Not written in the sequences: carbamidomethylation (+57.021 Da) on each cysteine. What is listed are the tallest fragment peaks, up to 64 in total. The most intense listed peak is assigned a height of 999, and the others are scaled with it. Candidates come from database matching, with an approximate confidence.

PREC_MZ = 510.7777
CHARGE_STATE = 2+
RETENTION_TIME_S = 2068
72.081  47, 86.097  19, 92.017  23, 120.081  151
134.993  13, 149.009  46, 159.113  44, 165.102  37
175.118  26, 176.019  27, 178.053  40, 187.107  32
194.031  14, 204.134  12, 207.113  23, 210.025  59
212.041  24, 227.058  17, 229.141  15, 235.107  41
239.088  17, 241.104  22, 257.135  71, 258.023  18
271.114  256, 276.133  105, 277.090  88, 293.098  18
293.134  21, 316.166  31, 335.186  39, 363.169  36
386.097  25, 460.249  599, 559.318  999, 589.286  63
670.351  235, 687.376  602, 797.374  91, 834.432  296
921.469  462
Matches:
  VSFQVGVER 0.99
Modified residues: none
Monoisotopic mass: 1019.5400 Da
Precursor error: +0.8 ppm
Intensity explained: 71%
Bonds covered: 6 of 8
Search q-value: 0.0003
Taxon: Clavibacter nebraskensis
Measured neutral mass: 1019.541 Da
Peaks accounted for:
| m/z | ion |
|---|---|
| 72.081 | imm(V) |
| 120.081 | imm(F) |
| 159.113 | a2 |
| 175.118 | y1 |
| 187.107 | b2 |
| 207.113 | int(SF-CO) |
| 235.107 | int(SF) |
| 276.133 | int(FQ) |
| 316.166 | b3-H2O |
| 335.186 | y6-H2O^2+ |
| 460.249 | y4 |
| 559.318 | y5 |
| 670.351 | y6-NH3 |
| 687.376 | y6 |
| 921.469 | y8 |

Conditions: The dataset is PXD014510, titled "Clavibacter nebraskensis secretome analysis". Species sampled: Clavibacter nebraskensis NCPPB 2581. Sample conditions: material: bacterial secretome; strain: DOAB232 (weakly aggressive); medium: tomato xylem sap (non-host). For digestion, trypsin was used. The instrument was Q Exactive.